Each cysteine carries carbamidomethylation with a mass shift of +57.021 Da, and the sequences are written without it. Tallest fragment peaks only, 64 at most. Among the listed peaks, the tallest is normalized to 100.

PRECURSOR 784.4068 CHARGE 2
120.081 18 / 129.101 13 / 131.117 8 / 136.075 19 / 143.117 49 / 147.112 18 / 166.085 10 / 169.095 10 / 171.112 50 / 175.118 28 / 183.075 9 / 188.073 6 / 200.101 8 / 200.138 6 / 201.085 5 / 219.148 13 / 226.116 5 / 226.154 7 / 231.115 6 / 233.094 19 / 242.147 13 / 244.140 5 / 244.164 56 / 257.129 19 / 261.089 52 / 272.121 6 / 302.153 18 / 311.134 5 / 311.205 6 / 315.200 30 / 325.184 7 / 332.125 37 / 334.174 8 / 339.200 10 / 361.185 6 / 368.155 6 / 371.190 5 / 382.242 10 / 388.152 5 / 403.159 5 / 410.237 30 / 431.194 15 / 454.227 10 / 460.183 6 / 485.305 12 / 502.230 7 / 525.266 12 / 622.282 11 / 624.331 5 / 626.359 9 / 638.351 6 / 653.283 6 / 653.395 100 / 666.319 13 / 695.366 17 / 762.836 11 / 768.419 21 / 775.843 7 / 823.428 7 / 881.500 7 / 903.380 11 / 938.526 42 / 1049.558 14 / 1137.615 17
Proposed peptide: AVMEAQGLDPAGLAPK [confident]
Cleavages seen: 12 of 15 | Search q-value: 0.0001 | Protein match: HTH cro/C1-type domain-containing protein (NITMOv2_1394, A0A0K2GA19) | Protein positions: 9-24 | Precursor neutral mass: 1566.799 Da | Stretches of unproven order: A1-V2, P10-A11, G12-L13
Fragment ions:
- 147.11: y1
- 244.16: y2
- 315.20: y3
- 485.31: y5
- 653.40: y7
- 768.42: y8
- 881.50: y9
- 938.53: y10
- 1137.62: y12
- 171.11: b2
- 302.15: b3
- 431.19: b4
- 502.23: b5
- 129.10: y1-H2O
- 226.15: y2-H2O
- 1049.56: y11-NH3
- 143.12: a2
- 169.10: int. PA
- 183.08: int. EA-H2O
- 200.10: int. AQ
- 201.09: int. EA
- 226.12: int. PAG
- 231.12: int. VM
- 233.09: int. ME-CO
- 242.15: int. AGL
- 261.09: int. ME
- 332.13: int. MEA
- 339.20: int. PAGL
- 410.24: int. PAGLA
- 460.18: int. MEAQ

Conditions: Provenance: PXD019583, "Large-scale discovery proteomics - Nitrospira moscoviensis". Sample origin: Nitrospira moscoviensis. Conditions of this sample: run type: fraction series; strain: M-1; genome: NZ_CP011801.1; material: cells; medium: NOB mineral salts medium with nitrite; setting: membrane bioreactor, steady state; extract: soluble protein fraction, high pH reversed-phase fractionated; fraction: high pH fraction 4. The protein sample was treated with trypsin for digestion. Data acquired on Q Exactive.